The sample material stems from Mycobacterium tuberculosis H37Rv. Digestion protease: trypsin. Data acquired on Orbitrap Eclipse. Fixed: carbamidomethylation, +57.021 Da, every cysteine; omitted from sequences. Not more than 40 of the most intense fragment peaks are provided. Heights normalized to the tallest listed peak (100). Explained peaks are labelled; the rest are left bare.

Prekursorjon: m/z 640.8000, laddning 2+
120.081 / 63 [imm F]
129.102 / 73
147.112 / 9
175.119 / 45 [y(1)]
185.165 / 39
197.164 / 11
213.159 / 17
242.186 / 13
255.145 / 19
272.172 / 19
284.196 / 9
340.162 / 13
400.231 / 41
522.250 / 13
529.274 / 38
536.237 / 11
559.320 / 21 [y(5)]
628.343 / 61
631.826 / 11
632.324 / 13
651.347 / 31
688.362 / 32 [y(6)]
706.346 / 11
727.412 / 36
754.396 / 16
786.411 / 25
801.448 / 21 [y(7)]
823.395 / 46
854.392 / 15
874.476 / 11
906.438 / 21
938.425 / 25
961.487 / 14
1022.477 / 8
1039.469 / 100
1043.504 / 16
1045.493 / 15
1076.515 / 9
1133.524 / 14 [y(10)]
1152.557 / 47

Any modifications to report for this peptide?
Modifications to report: none.

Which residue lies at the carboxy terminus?
R, that is, arginine.

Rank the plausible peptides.
FGDCLEGDLVR, probability 99%
Another precursor seems to contribute: KLTDGDFTLDR, charge 2, m/z 640.83; its peaks: b(2) 242.186, y(5) 651.347, y(7) 823.395, y(8) 938.425, y(9) 1039.469, y(10) 1152.557